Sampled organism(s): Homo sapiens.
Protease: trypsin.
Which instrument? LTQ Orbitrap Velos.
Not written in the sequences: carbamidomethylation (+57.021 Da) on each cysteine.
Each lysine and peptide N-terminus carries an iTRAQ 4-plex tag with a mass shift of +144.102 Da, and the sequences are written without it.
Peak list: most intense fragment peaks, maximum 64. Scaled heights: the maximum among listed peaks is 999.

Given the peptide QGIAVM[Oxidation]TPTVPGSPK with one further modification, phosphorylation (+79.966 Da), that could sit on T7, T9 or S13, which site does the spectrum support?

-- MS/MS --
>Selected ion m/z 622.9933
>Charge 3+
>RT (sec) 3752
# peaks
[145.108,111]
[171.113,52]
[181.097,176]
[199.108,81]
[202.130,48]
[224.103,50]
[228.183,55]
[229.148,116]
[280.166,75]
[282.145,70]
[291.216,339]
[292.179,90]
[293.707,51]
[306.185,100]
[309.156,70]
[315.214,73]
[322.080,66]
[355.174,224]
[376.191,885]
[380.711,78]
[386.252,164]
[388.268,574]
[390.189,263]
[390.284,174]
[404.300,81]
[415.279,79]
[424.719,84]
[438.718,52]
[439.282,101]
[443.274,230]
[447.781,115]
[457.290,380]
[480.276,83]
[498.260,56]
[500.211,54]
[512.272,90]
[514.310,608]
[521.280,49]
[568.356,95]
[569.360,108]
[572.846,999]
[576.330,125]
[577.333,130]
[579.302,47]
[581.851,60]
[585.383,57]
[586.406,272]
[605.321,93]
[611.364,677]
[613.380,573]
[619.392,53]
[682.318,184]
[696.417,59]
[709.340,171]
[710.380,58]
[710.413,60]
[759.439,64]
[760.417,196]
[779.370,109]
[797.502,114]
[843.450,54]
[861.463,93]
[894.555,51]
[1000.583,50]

Looking at y5^2+ at 355.174 and y5 at 709.340, the match is with S13, not with T9. A fit to y5^2+ at 355.174, y5 at 709.340 and b7 at 861.463 is obtained with S13 and not with T7. S13 carries the modification: QGIAVM[Oxidation]TPTVPGS[Phospho]PK.

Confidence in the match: near certain
Peak identities:
145.108 whole tag
171.113 internal-GI
181.097 internal-TP-H2O
199.108 internal-TP
229.148 y3-H3PO4^2+
291.216 y1
306.185 y5-H3PO4^2+
322.080 internal-PGS[Phospho]
355.174 y5^2+
388.268 y2
415.279 a3
443.274 b3
457.290 y3-H3PO4
514.310 b4
585.383 a5
611.364 y5-H3PO4
613.380 b5
696.417 b6-CH4SO
709.340 y5
760.417 b6
843.450 b7-H2O
861.463 b7